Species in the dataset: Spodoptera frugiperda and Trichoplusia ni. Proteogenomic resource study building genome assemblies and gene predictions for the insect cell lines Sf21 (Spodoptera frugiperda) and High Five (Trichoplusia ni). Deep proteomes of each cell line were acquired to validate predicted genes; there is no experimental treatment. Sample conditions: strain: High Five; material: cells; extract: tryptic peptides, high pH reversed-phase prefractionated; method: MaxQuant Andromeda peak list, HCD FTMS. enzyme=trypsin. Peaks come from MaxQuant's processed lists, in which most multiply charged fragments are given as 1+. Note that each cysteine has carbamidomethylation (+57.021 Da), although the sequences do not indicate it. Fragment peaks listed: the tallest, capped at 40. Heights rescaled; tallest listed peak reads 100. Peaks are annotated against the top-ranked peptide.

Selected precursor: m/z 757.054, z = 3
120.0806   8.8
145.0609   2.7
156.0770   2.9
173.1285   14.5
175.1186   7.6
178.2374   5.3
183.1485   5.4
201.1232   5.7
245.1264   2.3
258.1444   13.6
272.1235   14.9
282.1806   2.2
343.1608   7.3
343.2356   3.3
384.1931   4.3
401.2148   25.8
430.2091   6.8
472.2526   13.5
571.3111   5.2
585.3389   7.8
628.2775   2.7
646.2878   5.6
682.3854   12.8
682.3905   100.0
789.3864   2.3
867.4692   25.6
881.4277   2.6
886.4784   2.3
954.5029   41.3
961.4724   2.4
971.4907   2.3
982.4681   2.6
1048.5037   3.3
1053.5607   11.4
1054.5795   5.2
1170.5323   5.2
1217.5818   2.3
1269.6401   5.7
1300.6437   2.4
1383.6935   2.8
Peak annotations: 175.1186 (y1 +R) | 401.2148 (y3 +PE) | 472.2526 (y4 +A) | 585.3389 (y5 +L) | 682.3905 (y6 +P) | 867.4692 (y8 +GQ) | 954.5029 (y9 +S) | 1053.5607 (y10 +V) | 1269.6401 (y12 +SE) | 1383.6935 (y13 +N) | 201.1232 (b2 +SI) | 258.1444 (b3 +G) | 571.3111 (b6 +LAE) | 886.4784 (b9 +PFA) | 384.1931 (y3-NH3) | 173.1285 (a2) | 145.0609 (SG internal) | 245.1264 (PF internal) | 282.1806 (PLA internal) | 430.2091 (PFAN internal) | 646.2878 (PFANSE internal) | 120.0806 (Imm-F)
Best hit: SIGLAEPFANSEVSGQPLAPER
Confidence: confident, 99%
Lower-ranked matches: none in contention
Modifications: none | Chemical formula: C99H157N27O34 | Explained intensity: 79% | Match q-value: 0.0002 | Protein's organism: Trichoplusia ni